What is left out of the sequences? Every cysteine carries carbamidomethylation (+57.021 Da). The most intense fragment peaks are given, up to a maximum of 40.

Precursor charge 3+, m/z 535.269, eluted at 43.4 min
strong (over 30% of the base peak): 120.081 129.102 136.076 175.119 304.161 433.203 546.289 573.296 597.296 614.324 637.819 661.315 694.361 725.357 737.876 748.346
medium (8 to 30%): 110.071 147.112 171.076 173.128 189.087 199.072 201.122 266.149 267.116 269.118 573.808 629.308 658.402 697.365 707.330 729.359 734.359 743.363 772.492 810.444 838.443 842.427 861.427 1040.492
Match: ESLERQLSDIEER
Probability: 0.99
Other candidates: none found
Elemental formula: C65H110N20O27
Calculated mass: 1602.7849 Da
Share of listed intensity explained: 72%
Backbone bonds with an ion: 11 of 12
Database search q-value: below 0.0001
Precursor neutral mass: 1602.785 Da
Peak assignments:
- 173.128: internal SL-CO
- 175.119: y1
- 189.087: a2
- 199.072: b2-H2O
- 201.122: internal SL
- 304.161: y2
- 433.203: y3
- 546.289: y4
- 573.296: y9(2+)
- 597.296: b5-H2O
- 629.308: y10-NH3(2+)
- 637.819: y10(2+)
- 661.315: y5
- 694.361: y11(2+)
- 725.357: b6-H2O
- 729.359: y12-NH3(2+)
- 737.876: y12(2+)
- 743.363: b6
- 748.346: y6
- 838.443: b7-H2O
- 861.427: y7
- 1040.492: b9-H2O

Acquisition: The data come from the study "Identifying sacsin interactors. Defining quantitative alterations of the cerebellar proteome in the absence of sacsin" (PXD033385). The study's record names Homo sapiens and Mus musculus. Sample conditions: strain: C57BL/6; material: cerebellum; genotype: wild type; extract: whole tissue lysate (8 M urea); method: Orbitrap Exploris 480. The protein sample was treated with trypsin for digestion. Acquired with HCD fragmentation.